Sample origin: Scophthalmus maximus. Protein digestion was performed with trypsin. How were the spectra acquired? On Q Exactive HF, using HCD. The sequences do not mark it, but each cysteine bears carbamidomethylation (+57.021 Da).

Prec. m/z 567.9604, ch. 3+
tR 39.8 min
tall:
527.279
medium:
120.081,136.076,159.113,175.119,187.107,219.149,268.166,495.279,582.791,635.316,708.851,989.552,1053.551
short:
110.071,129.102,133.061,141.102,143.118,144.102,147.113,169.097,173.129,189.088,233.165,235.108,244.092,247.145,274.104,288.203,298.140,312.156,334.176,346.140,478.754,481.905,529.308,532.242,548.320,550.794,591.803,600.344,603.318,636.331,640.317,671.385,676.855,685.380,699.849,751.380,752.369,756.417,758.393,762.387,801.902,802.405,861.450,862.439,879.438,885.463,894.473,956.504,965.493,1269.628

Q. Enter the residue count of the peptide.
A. A total of 15 residues.

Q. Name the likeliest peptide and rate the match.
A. VSVFSEPAEAHM[Oxidation]LLR
Assignment confidence: 0.99

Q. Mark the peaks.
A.
m/z 110.071: imm(H)
m/z 120.081: imm(F)
m/z 159.113: a2
m/z 169.097: b2-H2O
m/z 175.119: y1
m/z 187.107: b2
m/z 219.149: int VF-CO
m/z 235.108: int FS
m/z 247.145: int VF
m/z 268.166: b3-H2O
m/z 288.203: y2
m/z 298.140: int EPA
m/z 334.176: int SVF
m/z 478.754: y8(2+)
m/z 495.279: y9-CH4SO(2+)
m/z 527.279: y9(2+)
m/z 548.320: y4
m/z 582.791: y10-H2O(2+)
m/z 591.803: y10(2+)
m/z 603.318: y11-CH4SO(2+)
m/z 635.316: y11(2+)
m/z 676.855: y12-CH4SO(2+)
m/z 685.380: y5
m/z 699.849: y12-H2O(2+)
m/z 708.851: y12(2+)
m/z 756.417: y6
m/z 758.393: y13(2+)
m/z 801.902: y14(2+)
m/z 802.405: y14(2+) M+1
m/z 885.463: y7
m/z 956.504: y8
m/z 989.552: y9-CH4SO
m/z 1053.551: y9
m/z 1269.628: y11

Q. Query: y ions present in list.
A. y1, y2, y4, y5, y6, y7, y8, y9, y10, y11, y12, y13 and y14.

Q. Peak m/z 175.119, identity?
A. The identity of the m/z 175.119 peak is y1: the last residue (R), charge 1+.

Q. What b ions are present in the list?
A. b2.